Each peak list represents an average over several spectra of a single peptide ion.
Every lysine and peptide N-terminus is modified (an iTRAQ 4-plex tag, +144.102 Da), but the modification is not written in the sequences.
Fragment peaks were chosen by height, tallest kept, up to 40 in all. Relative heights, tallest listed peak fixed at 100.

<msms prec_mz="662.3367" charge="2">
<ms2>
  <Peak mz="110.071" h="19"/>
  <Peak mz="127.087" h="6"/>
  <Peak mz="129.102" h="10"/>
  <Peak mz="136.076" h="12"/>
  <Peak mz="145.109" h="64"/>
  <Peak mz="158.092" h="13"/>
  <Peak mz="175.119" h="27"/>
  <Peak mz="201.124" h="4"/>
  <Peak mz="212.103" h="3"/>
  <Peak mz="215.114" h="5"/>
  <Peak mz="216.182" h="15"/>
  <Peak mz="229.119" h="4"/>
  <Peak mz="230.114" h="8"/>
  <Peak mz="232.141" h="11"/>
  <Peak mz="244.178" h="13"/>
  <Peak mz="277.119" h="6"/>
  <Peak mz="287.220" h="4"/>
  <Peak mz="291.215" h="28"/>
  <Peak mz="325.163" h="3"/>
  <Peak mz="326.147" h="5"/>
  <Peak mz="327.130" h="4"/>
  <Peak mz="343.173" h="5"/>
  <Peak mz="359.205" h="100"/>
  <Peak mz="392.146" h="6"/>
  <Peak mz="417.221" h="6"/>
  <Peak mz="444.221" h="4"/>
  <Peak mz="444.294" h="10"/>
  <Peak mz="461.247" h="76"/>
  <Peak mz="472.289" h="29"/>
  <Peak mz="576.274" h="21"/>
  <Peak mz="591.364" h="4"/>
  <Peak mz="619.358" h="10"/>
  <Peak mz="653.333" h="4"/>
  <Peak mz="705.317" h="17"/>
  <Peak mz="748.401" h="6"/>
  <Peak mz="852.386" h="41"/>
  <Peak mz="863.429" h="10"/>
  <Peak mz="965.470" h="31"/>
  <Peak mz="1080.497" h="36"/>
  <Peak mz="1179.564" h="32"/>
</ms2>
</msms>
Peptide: VDIFEDTQGR
Match confidence: 99%
Elemental formula: C54[13C]3H90N15[15N]O20
Bond coverage: 8 of 9
Interpreted peaks: 145.109 [tag ion]; 158.092 [y1-NH3]; 175.119 [y1]; 201.124 [internal DI-CO]; 212.103 [internal TQ-H2O]; 215.114 [y2-NH3]; 216.182 [a1]; 229.119 [internal DI]; 230.114 [internal TQ]; 232.141 [y2]; 244.178 [b1]; 277.119 [internal FE]; 343.173 [y3-NH3]; 359.205 [b2]; 392.146 [internal FED]; 444.221 [y4-NH3]; 444.294 [a3]; 461.247 [y4]; 472.289 [b3]; 576.274 [y5]; 591.364 [a4]; 619.358 [b4]; 653.333 [precursor-H2O++]; 705.317 [y6]; 748.401 [b5]; 852.386 [y7]; 863.429 [b6]; 965.470 [y8]; 1080.497 [y9]

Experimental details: This one is from Plasmodium falciparum. The fragmentation method was HCD.